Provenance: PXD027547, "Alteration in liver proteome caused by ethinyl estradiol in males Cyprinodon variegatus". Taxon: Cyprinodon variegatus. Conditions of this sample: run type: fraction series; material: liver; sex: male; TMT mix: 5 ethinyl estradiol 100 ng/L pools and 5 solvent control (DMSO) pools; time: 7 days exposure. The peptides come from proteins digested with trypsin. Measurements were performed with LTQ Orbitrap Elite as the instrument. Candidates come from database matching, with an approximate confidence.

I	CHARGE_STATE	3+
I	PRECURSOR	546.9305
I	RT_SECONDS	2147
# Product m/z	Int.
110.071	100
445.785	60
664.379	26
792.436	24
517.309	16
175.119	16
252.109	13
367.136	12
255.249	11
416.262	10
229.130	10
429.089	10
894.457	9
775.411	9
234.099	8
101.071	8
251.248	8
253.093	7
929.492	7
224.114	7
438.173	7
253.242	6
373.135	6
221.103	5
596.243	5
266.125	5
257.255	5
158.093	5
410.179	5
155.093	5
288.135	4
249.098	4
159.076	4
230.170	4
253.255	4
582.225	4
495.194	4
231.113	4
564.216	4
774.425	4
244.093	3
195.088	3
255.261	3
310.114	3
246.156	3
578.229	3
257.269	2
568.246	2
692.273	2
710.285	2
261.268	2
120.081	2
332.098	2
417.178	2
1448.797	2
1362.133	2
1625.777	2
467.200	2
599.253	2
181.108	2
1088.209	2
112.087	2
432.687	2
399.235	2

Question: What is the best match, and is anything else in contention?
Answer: GGHDAGSQHQFTGIAR
How sure: very high, 99%

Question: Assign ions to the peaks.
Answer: Q immonium at 101.071 | H immonium at 110.071 | R-NH3 immonium at 112.087 | F immonium at 120.081 | y1-NH3 at 158.093 | internal TG at 159.076 | y1 at 175.119 | internal GH at 195.088 | a3 at 224.114 | y2-NH3 at 229.130 | b3-H2O at 234.099 | internal DAG at 244.093 | y2 at 246.156 | b3 at 252.109 | internal HD at 253.093 | internal QH at 266.125 | internal GHD at 310.114 | b4 at 367.136 | y4-NH3 at 399.235 | a5 at 410.179 | y4 at 416.262 | b5 at 438.173 | a6 at 467.200 | b6 at 495.194 | y5 at 517.309 | b7-H2O at 564.216 | b7 at 582.225 | y6 at 664.379 | b8-H2O at 692.273 | b8 at 710.285 | y7-H2O at 774.425 | y7-NH3 at 775.411 | y7 at 792.436 | y8 at 929.492

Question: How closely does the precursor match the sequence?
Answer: Since the calculated m/z is 546.9292, the error works out to +2.3 ppm.